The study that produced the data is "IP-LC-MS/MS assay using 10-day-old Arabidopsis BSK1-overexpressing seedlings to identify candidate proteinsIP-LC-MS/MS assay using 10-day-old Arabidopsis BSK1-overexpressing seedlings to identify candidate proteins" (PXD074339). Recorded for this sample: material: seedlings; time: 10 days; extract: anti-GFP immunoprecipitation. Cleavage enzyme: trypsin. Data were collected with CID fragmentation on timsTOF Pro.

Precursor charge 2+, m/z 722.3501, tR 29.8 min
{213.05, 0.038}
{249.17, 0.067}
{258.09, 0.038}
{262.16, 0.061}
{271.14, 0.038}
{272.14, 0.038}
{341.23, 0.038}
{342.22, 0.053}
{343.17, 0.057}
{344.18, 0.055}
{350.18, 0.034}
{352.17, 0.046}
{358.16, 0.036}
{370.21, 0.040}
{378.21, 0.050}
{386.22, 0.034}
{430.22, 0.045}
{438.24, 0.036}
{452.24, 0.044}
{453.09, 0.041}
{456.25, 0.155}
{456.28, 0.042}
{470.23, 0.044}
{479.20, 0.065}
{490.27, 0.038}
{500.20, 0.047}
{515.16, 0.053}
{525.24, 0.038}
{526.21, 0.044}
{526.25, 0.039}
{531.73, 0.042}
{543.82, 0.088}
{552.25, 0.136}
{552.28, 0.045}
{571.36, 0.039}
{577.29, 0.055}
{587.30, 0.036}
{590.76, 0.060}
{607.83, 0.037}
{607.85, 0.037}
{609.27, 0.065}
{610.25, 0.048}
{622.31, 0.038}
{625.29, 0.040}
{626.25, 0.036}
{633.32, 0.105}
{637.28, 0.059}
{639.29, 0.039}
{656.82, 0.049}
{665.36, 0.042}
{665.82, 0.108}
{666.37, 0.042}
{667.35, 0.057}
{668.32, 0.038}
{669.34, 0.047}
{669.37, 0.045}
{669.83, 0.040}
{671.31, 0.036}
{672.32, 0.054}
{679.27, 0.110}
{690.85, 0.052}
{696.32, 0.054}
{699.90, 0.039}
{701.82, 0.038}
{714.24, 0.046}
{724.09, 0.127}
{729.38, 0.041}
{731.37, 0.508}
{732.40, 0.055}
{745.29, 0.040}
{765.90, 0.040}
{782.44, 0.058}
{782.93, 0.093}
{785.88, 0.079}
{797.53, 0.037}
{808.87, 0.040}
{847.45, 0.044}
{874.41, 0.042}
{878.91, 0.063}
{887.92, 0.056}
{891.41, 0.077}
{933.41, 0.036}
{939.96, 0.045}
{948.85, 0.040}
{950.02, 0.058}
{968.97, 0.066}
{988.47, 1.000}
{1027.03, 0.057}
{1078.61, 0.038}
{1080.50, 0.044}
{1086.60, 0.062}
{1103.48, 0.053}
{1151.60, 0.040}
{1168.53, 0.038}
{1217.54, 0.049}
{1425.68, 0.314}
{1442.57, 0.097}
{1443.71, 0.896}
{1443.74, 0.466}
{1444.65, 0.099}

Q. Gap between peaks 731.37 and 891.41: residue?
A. Observed 160.04, residue mass 160.03, matched to cysteine (C) with carbamidomethylation.

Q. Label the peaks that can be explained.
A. b4-H2O (438.24), b4 (456.25), internal PGSLD (470.23), y4 (490.27), y10++ (552.25), y5 (577.29), y11++ (609.27), y12-H2O++ (656.82), y12++ (665.82), b6-NH3 (696.32), y7 (731.37), y8 (891.41), y9 (988.47), y10 (1103.48), y11 (1217.54), parent (1443.71)

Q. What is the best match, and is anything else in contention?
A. LLNDPC[Carbamidomethyl]PGSLDSR
Match probability: 99%

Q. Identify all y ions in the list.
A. y4, y5, y7, y8, y9, y10, y11 and y12.